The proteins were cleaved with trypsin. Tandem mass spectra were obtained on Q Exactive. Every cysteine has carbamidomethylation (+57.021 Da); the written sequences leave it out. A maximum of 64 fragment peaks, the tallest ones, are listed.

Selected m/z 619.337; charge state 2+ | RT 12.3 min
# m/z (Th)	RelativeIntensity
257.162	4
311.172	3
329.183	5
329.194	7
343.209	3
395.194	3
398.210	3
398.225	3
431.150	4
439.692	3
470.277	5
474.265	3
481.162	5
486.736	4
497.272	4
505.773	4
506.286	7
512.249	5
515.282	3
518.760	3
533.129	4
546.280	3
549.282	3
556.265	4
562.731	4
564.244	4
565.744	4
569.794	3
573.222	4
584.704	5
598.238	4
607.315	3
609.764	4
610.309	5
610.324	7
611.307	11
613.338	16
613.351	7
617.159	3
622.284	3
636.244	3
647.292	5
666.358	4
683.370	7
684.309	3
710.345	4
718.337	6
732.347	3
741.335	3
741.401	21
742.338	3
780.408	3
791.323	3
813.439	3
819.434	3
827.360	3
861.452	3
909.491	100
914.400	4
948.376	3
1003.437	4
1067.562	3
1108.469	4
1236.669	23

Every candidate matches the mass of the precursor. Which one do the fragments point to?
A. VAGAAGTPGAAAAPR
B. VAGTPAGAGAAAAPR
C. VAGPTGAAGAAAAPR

Candidate B. The matched b and y ions number 5 for A, 8 for B and 5 for C.

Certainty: 0.99
Assigned peaks:
* 311.172 = b4-H2O
* 329.183 = b4
* 343.209 = y3
* 398.210 = y10-NH3²⁺
* 497.272 = b6
* 505.773 = y12²⁺
* 607.315 = b8-H2O
* 613.338 = y7
* 741.401 = y9
* 909.491 = y11
* 1067.562 = y13